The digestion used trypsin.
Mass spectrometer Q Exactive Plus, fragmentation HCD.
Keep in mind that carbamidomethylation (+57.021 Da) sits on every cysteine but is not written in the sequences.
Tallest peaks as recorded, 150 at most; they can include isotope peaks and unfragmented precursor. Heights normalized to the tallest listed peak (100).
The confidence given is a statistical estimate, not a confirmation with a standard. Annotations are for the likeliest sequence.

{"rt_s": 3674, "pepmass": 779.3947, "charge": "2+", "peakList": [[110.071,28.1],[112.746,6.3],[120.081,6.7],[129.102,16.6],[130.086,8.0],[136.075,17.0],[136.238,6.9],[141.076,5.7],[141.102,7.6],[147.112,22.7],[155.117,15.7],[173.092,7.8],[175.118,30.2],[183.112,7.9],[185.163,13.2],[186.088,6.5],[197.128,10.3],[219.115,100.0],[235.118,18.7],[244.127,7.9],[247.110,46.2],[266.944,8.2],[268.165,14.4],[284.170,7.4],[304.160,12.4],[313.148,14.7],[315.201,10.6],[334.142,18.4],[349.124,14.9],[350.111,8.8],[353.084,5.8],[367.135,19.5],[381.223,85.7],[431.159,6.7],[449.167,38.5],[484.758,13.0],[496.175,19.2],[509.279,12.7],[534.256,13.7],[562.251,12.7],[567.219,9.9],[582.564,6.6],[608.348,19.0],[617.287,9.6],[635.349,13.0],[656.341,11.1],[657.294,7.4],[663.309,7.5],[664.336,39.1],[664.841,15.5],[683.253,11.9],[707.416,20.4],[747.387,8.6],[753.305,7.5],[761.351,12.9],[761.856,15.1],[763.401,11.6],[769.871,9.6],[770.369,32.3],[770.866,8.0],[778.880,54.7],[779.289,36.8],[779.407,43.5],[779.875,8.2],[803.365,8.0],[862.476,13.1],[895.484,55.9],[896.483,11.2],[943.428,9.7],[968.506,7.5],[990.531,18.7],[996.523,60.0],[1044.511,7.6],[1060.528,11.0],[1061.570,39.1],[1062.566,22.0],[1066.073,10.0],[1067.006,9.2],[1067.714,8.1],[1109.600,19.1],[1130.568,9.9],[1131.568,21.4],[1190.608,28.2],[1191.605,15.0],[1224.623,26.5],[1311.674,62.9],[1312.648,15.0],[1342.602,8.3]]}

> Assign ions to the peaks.
147.112 y1 +K | 284.170 y2 +H | 381.223 y3 +P | 509.279 y4 +Q | 608.348 y5 +V | 707.416 y6 +V | 895.484 y8 +GM | 996.523 y9 +T | 1109.600 y10 +L | 1224.623 y11 +D | 1311.674 y12 +S | 656.341 y12++ | 247.110 b2 +M[Oxidation]V | 334.142 b3 +S | 449.167 b4 +D | 562.251 b5 +L | 129.102 y1-H2O | 130.086 y1-NH3 | 183.112 b2-CH4SO | 431.159 b4-H2O | 219.115 a2 | 534.256 a5 | 747.387 parent-CH4SO++ | 235.118 internal-PH | 110.071 immonium H | 896.483 y8 iso1

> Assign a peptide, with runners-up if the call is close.
M[Oxidation]VSDLTGMVVQPHK, probability 99%

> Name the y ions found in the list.
y1, y2, y3, y4, y5, y6, y8, y9, y10, y11 and y12.

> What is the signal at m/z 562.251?
m/z 562.251 is identified as b5, representing the first 5 residues (MVSDL), charge 1+.

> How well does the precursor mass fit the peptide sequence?
Theory gives m/z 779.3918; the error is then +3.7 ppm.